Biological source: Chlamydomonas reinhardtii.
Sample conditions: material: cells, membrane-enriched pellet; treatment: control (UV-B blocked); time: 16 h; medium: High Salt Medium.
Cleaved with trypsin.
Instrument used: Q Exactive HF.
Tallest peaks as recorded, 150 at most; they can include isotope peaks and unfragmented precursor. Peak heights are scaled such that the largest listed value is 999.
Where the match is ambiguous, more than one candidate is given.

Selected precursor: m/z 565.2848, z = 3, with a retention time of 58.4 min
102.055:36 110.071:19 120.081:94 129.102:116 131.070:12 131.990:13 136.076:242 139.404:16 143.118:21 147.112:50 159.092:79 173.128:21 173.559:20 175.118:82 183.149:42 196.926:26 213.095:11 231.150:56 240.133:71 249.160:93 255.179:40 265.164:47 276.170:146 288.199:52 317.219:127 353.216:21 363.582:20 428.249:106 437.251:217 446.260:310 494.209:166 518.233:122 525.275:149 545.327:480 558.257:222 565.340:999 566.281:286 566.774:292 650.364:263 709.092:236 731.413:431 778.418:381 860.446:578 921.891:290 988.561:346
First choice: EKGLNYEEWVEGLK (confidence 0.99)
PTMs: none | Formula: C77H116N18O25 | Theoretical neutral mass: 1692.8359 Da | Precursor neutral mass: 1692.833 Da
Fragment matches: 102.055 (a1+), 129.102 (y1-H2O+), 136.076 (imm Y), 147.112 (y1+), 159.092 (imm W), 240.133 (b2-H2O+), 317.219 (y3+), 428.249 (b4+), 446.260 (y4+), 545.327 (y5+), 731.413 (y6+), 860.446 (y7+)